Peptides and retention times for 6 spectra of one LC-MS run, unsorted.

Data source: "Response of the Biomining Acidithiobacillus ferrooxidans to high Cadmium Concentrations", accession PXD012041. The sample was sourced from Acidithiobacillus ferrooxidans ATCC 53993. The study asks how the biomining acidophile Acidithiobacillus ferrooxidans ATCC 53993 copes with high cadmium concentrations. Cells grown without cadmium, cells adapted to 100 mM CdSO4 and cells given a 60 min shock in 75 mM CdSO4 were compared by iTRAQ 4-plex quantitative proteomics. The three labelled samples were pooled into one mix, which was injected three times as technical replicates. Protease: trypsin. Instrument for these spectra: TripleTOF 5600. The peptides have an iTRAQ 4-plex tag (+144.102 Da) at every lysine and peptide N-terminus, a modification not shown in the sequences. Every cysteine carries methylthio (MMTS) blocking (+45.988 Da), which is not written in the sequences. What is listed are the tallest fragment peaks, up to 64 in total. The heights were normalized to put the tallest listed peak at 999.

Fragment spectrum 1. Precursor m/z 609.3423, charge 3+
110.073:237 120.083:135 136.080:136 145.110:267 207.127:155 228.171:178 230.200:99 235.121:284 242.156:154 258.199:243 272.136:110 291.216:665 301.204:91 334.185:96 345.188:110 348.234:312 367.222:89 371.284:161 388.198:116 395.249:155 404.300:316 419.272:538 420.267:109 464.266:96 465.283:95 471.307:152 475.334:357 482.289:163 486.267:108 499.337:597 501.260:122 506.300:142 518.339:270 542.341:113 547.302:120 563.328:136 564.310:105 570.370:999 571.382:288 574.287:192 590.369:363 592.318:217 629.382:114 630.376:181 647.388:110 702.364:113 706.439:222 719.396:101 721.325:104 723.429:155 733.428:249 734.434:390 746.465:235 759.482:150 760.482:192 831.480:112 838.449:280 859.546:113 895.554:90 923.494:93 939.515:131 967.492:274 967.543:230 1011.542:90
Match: HLSQLDELGVDALK [confident, 98%]
Peak annotations: y1 = 291.22 | y2 = 404.30 | y3 = 475.33 | y4 = 590.37 | y6 = 746.47 | y7 = 859.55 | b2 = 395.25 | b3 = 482.29 | b5 = 723.43 | b6 = 838.45 | b7 = 967.49 | b3-H2O = 464.27 | immonium H = 110.07 | intact tag = 145.11
Retention time: 100.2 min

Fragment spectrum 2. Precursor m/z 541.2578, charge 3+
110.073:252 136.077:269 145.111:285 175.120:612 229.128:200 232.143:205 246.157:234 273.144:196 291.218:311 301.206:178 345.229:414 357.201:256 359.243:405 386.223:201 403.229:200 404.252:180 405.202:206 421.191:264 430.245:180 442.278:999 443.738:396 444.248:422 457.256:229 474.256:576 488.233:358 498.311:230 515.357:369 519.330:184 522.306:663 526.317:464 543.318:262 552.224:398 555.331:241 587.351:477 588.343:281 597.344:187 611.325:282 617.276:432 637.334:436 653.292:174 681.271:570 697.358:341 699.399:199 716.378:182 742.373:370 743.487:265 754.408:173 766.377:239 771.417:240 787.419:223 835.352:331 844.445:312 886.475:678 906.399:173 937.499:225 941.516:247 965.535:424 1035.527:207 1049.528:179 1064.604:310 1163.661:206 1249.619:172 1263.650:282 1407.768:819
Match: M(ox)EMEPGAELALDR [fairly confident, 95%]
Peak annotations: y1 = 175.12 | y3 = 403.23 | y5 = 587.35 | y7 = 787.42 | y8 = 844.45 | y9 = 941.52 | b2 = 421.19 | b3 = 552.22 | b4 = 681.27 | b6 = 835.35 | b7 = 906.40 | y4-NH3^2 = 229.13 | b3-CH4SO = 488.23 | b4-CH4SO = 617.28 | intact tag = 145.11
Retention time: 75.8 min

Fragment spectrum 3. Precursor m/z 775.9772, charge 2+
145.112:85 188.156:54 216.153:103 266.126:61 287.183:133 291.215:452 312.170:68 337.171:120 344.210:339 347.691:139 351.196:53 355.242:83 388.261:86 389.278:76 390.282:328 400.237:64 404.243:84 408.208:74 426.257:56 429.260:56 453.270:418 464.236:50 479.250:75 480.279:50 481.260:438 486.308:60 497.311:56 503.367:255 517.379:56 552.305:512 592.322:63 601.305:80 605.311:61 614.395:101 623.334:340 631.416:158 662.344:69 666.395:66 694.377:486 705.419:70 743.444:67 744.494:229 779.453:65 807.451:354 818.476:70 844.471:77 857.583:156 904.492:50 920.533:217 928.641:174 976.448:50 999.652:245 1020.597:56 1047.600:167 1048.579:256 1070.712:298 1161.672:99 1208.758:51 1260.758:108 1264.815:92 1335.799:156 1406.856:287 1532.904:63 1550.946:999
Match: AAGHAAAILQIVK [confident, 99%]
Peak annotations: y1 = 291.22 | y2 = 390.28 | y3 = 503.37 | y4 = 631.42 | y6 = 857.58 | y7 = 928.64 | y8 = 999.65 | y9 = 1070.71 | y12 = 1335.80 | b2 = 287.18 | b3 = 344.21 | b4 = 481.26 | b5 = 552.31 | b6 = 623.33 | b6^2 = 312.17 | b7 = 694.38 | b7^2 = 347.69 | b8 = 807.45 | b9 = 920.53 | b11 = 1161.67 | b12 = 1260.76 | y4-NH3 = 614.40 | a4 = 453.27 | internal-AGH = 266.13
Retention time: 86.8 min

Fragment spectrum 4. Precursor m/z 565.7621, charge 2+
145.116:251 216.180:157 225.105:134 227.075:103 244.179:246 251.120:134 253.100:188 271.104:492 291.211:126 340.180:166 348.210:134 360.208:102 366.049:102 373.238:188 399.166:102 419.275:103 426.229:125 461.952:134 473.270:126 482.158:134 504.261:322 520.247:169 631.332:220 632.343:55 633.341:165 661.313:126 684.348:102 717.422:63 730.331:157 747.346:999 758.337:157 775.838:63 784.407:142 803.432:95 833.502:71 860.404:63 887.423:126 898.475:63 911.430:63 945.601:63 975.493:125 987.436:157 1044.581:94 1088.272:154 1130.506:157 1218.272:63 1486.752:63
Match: VEMQDIDH [fairly confident, 95%]
Peak annotations: y2 = 271.10 | b1 = 244.18 | b3 = 504.26 | b5 = 747.35 | b5-NH3 = 730.33 | a1 = 216.18
Retention time: 48.0 min

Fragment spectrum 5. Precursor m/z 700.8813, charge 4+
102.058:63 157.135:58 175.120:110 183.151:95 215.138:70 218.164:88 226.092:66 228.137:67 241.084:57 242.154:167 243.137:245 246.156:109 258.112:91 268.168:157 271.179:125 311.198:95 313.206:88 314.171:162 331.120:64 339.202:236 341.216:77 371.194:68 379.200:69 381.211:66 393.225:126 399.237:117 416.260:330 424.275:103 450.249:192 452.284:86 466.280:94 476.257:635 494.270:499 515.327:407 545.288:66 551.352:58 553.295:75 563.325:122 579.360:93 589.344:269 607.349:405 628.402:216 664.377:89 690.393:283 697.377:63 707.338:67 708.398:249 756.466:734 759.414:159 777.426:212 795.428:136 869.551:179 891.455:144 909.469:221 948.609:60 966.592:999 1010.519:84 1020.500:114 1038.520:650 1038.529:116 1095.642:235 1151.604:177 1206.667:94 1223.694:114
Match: TFTITSNEILEALQEPLGAIVGAIR [confident, 99%]
Peak annotations: y1 = 175.12 | y4 = 416.26 | y5 = 515.33 | y6 = 628.40 | y8 = 756.47 | y9 = 869.55 | y10 = 966.59 | y11 = 1095.64 | y12 = 1223.69 | b1 = 246.16 | b2 = 393.23 | b3 = 494.27 | b4 = 607.35 | b5 = 708.40 | b6 = 795.43 | b7 = 909.47 | b8 = 1038.52 | b9 = 1151.60 | y2-NH3 = 271.18 | y4-NH3 = 399.24 | y12-NH3 = 1206.67 | b3-H2O = 476.26 | b4-H2O = 589.34 | b5-H2O = 690.39 | b6-H2O = 777.43 | b7-H2O = 891.46 | b8-H2O = 1020.50 | a1 = 218.16 | a3 = 466.28 | a4 = 579.36 | a8 = 1010.52 | internal-TI = 215.14 | internal-LEA = 314.17 | internal-SNE = 331.12 | internal-PLGA = 339.20 | internal-GAIV = 341.22 | internal-PLGAI = 452.28 | internal-PLGAIV = 551.35
Retention time: 192.3 min

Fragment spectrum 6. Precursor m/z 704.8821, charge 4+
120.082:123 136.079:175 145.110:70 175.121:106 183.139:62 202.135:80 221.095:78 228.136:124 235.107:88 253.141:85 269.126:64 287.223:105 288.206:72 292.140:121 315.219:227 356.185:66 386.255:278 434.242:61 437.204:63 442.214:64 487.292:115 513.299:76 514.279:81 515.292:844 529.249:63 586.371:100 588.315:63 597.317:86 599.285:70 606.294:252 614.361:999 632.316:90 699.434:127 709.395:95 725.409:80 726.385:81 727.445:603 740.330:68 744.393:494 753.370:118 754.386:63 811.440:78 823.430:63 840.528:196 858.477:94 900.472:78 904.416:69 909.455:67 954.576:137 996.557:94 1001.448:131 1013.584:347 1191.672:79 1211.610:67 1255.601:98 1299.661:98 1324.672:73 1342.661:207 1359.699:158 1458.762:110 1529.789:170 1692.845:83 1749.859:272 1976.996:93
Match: GIAEVLLNLGYAVSGSDLRPGNSTLR [confident, 99%]
Peak annotations: y1 = 175.12 | y2 = 288.21 | y7 = 744.39 | y9 = 1013.58 | y13 = 1359.70 | y14 = 1458.76 | y15 = 1529.79 | y16 = 1692.85 | y17 = 1749.86 | y19 = 1977.00 | b2 = 315.22 | b3 = 386.26 | b4 = 515.29 | b5 = 614.36 | b6 = 727.45 | b7 = 840.53 | b8 = 954.58 | y7-H2O = 726.39 | y9-NH3 = 996.56 | y13-NH3 = 1342.66 | a2 = 287.22 | a5 = 586.37 | internal-YA = 235.11 | intact tag = 145.11
Retention time: 184.3 min